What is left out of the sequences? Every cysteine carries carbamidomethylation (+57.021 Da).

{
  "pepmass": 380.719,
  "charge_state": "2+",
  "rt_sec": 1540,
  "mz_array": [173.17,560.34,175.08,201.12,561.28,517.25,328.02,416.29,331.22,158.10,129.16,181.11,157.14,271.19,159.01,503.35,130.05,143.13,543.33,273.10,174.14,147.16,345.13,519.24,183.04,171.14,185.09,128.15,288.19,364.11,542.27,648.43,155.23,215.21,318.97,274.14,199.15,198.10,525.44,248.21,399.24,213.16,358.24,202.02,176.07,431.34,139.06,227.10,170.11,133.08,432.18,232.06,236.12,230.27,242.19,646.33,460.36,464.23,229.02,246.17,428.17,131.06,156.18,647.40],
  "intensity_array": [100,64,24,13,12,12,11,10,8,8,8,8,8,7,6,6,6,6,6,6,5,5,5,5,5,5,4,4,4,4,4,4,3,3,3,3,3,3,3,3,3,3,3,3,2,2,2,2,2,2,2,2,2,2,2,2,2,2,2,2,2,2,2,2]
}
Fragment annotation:
mz,ion
175.08,y1 +R
288.19,y2 +L
416.29,y4 +AG
503.35,y5 +S
560.34,y6 +G
201.12,b2 +SL
157.14,y1-H2O
158.10,y1-NH3
271.19,y2-NH3
542.27,y6-H2O
543.33,y6-NH3
183.04,b2-H2O
173.17,a2
561.28,y6 isotope
Call: SLGSAGLR
Match probability: 99%
Lower-ranked matches: none found
Molecular formula: C31H57N11O11 | Theoretical neutral mass: 759.4239 Da | Intensity explained: 59% | Backbone bonds with an ion: 5 of 7 | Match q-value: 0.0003 | Protein's organism: Mycolicibacterium smegmatis

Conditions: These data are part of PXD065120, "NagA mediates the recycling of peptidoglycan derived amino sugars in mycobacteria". The sample was obtained from Mycolicibacterium smegmatis. Conditions of this sample: material: whole cells; medium: Middlebrook 7H9; time: mid-exponential phase (OD600 0.8); genotype: nagA deletion mutant. enzyme=trypsin. The mass spectrometer was Orbitrap Fusion. Fragment tolerance: 0.5 m/z.